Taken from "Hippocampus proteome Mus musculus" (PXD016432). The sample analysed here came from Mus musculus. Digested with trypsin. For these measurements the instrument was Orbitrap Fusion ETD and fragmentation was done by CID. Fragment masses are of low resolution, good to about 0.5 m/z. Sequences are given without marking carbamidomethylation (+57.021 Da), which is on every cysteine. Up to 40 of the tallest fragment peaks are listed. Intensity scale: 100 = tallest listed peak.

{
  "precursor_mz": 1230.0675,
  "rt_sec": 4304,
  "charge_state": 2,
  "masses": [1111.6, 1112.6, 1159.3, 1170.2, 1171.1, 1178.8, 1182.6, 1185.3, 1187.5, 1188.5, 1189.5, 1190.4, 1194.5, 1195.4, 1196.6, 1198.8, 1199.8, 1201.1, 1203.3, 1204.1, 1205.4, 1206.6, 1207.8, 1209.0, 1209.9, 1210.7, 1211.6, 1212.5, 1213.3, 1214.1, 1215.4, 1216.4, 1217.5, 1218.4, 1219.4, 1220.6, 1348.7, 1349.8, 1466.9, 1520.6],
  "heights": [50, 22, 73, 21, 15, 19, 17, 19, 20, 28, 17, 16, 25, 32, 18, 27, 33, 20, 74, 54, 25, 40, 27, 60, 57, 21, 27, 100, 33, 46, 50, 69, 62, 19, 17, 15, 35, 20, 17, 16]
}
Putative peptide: [Carbamyl]-VSCLGVTDDGMAVATGSWDSFLK
Confidence: 0.35
Runners-up: something unlisted, 0.65
Precursor neutral mass: 2458.120 Da
Assigned peaks: 1111.6 is y10, 1159.3 is y22++, 1348.7 is b13, 1520.6 is b15, 1112.6 is y10 iso1, 1349.8 is b13 iso1